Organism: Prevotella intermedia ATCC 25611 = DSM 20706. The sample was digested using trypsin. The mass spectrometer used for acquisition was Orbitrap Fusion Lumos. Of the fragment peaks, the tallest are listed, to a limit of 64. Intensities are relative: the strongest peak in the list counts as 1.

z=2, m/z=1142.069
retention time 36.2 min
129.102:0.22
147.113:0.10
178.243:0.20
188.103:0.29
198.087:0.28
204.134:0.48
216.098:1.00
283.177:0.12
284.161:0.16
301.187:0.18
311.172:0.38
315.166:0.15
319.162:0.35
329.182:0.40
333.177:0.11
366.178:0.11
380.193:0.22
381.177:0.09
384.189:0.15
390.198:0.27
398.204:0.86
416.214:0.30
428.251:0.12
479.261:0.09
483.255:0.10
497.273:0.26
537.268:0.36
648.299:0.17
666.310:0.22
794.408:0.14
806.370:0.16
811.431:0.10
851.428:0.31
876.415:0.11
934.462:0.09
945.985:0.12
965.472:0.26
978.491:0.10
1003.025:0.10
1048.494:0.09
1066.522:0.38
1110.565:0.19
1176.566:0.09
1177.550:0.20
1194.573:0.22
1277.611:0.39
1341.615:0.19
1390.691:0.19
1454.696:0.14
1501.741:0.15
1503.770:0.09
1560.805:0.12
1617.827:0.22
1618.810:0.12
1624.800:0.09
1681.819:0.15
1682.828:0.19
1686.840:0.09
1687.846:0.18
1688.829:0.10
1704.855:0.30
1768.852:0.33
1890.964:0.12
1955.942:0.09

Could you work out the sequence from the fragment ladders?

The precursor at m/z 1142.069, charge 2+, has a neutral mass of 2282.123 Da.

Beginning at water plus a proton (19.018), read the y ions from the C-terminus:
y1 147.113: +128.095 = K
y2 204.134: +57.021 = G
y3 319.162: +115.028 = a gap consistent with D
y4 390.198: +71.036 = A
y5 537.268: +147.070 = F
y6 666.310: +129.042 = E
y7 794.408: +128.098 = K
y8 851.428: +57.020 = G
y9 965.472: +114.044 = N
y10 1066.522: +101.050 = T
y11 1194.573: +128.051 = Q
y12 1341.615: +147.042 = M(+15.99)
y13 1454.696: +113.081 = L/I
y15 1624.800: +170.104 = a gap, perhaps A + V, or G + L/I
y16 1681.819: +57.019 = G
y17 1768.852: +87.033 = S
The last y ion falls 514.28 short of MH+, which corresponds to residues not identified by this step

b series, read from the N-terminus, beginning at a proton (1.007):
b2 216.098: +215.091 = a gap, perhaps N + T, or Q + S
b3 329.182: +113.084 = L/I
b4 416.214: +87.032 = S
b(n) 1617.827: +1201.613 = residues not identified by this step

Joining the ladders at b 416.214 and y 1768.852: 99.07 = V

Result: <gap 215.091>LSVSG<gap 170.104>LM[+15.9949]QTNGKEFA<gap 115.028>GK, incomplete where a mass is shown. Read L as L or I.

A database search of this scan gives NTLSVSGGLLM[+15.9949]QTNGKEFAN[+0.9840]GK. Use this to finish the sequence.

- NT: calculated 215.091, observed 215.091
- GL: calculated 170.106, observed 170.104
- N[+0.9840]: calculated 115.027, observed 115.028
The peptide's calculated mass is 2282.121 Da.

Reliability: 99%
Assigned peaks: y1-H2O (129.102) | y1 (147.113) | a2 (188.103) | b2-H2O (198.087) | y2 (204.134) | b2 (216.098) | a3 (301.187) | b3-H2O (311.172) | GKE internal (315.166) | y3 (319.162) | b3 (329.182) | y4 (390.198) | b4-H2O (398.204) | b4 (416.214) | b5-H2O (497.273) | y5 (537.268) | y6-H2O (648.299) | y6 (666.310) | y7 (794.408) | b9-H2O (811.431) | y8 (851.428) | y17-NH3 2+ (876.415) | y18 2+ (934.462) | y9 (965.472) | y10 (1066.522) | y11-H2O (1176.566) | y11-NH3 (1177.550) | y11 (1194.573) | y12-CH4SO (1277.611) | y12 (1341.615) | y13-CH4SO (1390.691) | y13 (1454.696) | y15-CH4SO (1560.805) | b16 (1617.827) | y15 (1624.800) | y16 (1681.819) | y16 isotope (1682.828) | y17-CH4SO (1704.855) | y17 (1768.852) | y19-CH4SO (1890.964)